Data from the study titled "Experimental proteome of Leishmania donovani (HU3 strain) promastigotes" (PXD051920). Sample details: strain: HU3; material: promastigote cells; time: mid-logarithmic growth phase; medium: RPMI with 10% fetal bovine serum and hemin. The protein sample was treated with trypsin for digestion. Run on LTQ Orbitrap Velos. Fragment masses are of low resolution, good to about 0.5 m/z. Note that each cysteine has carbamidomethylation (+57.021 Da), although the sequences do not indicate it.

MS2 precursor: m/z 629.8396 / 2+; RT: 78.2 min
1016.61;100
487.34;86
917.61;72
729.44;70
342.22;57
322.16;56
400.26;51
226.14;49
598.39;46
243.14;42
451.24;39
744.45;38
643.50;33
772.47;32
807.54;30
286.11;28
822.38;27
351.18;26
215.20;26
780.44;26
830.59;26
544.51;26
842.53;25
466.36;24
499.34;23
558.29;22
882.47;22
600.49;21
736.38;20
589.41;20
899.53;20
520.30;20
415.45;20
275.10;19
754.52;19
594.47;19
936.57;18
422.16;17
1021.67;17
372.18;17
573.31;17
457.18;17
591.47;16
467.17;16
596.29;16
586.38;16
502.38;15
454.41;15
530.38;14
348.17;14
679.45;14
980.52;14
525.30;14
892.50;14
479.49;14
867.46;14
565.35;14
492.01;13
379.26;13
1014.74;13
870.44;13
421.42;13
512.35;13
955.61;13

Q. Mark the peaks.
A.
- 400.26: y3 +PQR
- 487.34: y4 +S
- 729.44: y6 +LE
- 830.59: y7 +T
- 917.61: y8 +S
- 1016.61: y9 +V
- 573.31: y10^2+ +E
- 243.14: b2 +IE
- 342.22: b3 +V
- 530.38: b5 +ST
- 643.50: b6 +L
- 772.47: b7 +E
- 899.53: y8-18
- 512.35: b5-18
- 754.52: b7-18
- 215.20: a2
- 502.38: a5

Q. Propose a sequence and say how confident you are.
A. IEVSTLESPQR (very strong, 99%)

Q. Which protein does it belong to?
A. C2 domain containing protein, putative (LdCL_130008900, A0A3S5H6N3), residues 397 to 407 (shared; other genes: 2).